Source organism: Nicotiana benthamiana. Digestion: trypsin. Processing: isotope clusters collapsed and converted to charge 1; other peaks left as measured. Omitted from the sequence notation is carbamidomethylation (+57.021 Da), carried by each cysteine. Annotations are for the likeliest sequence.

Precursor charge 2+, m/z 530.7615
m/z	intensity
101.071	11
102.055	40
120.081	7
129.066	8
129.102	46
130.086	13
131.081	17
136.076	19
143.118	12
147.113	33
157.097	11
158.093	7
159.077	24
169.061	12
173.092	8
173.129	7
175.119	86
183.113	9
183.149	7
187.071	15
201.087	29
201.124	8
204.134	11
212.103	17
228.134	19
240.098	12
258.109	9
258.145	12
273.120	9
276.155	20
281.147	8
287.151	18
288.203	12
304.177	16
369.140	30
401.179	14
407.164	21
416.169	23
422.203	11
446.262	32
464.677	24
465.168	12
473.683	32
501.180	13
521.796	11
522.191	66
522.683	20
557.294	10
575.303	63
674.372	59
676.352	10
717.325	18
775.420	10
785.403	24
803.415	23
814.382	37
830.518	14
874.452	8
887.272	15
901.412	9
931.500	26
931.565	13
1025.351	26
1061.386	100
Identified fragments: 147.113: y1, 276.155: y2, 446.262: y4, 575.303: y5, 674.372: y6, 803.415: y7, 874.452: y8, 187.071: b2, 258.109: b3, 129.102: y1-H2O, 130.086: y1-NH3, 258.145: y2-H2O, 557.294: y5-H2O, 785.403: y7-H2O, 169.061: b2-H2O, 240.098: b3-H2O, 369.140: b4-H2O, 102.055: a1, 159.077: a2
Candidates, best first:
1. EGAEVEGIEK - 99%
Modified residues: none
Formula: C44H73N11O19
Calculated monoisotopic mass: 1059.5084 Da
Mass error: +0.0 ppm
Intensity explained: 35%
Source protein: Nucleolar complex protein 3 homolog (LOC104224323, A0A1U7W2H1)
Location: 162-171